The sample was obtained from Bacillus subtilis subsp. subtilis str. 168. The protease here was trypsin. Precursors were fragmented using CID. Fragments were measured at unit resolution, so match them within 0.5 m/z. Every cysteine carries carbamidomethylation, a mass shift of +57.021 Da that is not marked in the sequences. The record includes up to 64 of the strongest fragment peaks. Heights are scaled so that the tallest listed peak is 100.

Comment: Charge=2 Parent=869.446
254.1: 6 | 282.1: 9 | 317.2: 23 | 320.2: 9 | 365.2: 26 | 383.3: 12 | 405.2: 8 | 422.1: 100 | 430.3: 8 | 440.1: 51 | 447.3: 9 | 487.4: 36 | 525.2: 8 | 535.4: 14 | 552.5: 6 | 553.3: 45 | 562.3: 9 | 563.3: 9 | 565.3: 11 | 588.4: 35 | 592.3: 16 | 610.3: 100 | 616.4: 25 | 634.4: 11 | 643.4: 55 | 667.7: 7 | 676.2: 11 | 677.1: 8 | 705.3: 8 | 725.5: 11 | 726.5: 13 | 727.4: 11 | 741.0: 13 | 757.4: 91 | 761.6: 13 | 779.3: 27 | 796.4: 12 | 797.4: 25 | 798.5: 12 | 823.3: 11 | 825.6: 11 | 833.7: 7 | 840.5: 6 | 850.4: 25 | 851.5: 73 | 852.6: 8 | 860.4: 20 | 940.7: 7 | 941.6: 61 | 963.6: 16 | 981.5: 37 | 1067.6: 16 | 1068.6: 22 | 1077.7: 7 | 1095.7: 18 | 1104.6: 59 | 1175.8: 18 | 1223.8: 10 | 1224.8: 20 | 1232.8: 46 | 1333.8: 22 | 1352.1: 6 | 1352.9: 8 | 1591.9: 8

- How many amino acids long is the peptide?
  Residues: 17.

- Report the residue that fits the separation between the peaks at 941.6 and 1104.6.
  A gap of 163.0 fits tyrosine (Y), residue mass 163.1.

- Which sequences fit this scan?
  {"TGVFTGAYAINPVNGEK": "99%"}

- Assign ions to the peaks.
  y_7 = 757.4, y_9 = 941.6, y_10 = 1104.6, y_6 = 643.4, y_12 = 1232.8, b_10 = 981.5, y_11(2+) = 588.4, b_7-H2O = 616.4, b_8 = 797.4, y_13 = 1333.8, prec-H2O(2+) = 860.4, b_11 = 1095.7, b_10-H2O = 963.6, a_11 = 1067.6, a_6 = 535.4, y_14(2+) = 741.0, b_8 13C = 798.5, b_7 = 634.4, y_4 = 447.3, y_4-NH3 = 430.3, b_4 = 405.2, b_16 = 1591.9, b_11-H2O = 1077.7, y_13(2+) = 667.7, a_9 = 840.5

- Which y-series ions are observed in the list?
  y4, y6, y7, y9, y10, y11, y12, y13 and y14.